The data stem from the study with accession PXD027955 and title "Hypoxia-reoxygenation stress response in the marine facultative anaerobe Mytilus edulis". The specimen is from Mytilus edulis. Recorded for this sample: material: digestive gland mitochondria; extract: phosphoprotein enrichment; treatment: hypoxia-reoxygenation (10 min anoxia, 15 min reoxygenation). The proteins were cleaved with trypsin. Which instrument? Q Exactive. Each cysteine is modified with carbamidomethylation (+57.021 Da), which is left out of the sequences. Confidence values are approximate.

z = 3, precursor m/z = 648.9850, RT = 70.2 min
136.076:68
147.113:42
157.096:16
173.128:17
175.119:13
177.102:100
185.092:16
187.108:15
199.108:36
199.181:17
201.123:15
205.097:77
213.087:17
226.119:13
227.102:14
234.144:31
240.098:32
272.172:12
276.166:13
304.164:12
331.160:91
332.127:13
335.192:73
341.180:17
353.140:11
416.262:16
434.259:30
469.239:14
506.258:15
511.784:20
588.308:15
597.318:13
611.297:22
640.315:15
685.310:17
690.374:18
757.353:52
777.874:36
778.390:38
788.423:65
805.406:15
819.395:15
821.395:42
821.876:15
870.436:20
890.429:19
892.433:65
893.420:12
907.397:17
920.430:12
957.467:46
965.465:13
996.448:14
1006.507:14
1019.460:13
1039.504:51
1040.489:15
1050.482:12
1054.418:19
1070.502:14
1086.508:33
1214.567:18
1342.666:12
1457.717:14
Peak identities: y1 +K = 147.113, y2 +S = 234.144, y3 +T = 335.192, y4 +V = 434.259, y5 +Y = 597.318, y6 +C = 757.353, y7 +L = 870.436, y8 +S = 957.467, y9 +E = 1086.508, y10 +Q = 1214.567, y11 +K = 1342.666, y13^2+ +PD = 777.874, y14^2+ +S = 821.395, b2 +GF = 205.097, b3 +V = 304.164, a2 = 177.102, a3 = 276.166, internal SP-CO = 157.096, internal SL-CO = 173.128, internal SP = 185.092, internal VS = 187.108, internal SL = 201.123, internal PD = 213.087, internal PDK = 341.180, internal PDKQ = 469.239, internal PDKQES = 685.310, immonium Y = 136.076
Putative peptide: GFVSPDKQESLCYVTSK
Confidence: 99%
Alternatives: none found
Chemical formula: C85H133N21O29S
Precursor error: +1.7 ppm
Backbone bonds with an ion: 14 of 16
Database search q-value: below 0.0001
Protein's organism: Mytilus edulis
Observed mass: 1943.933 Da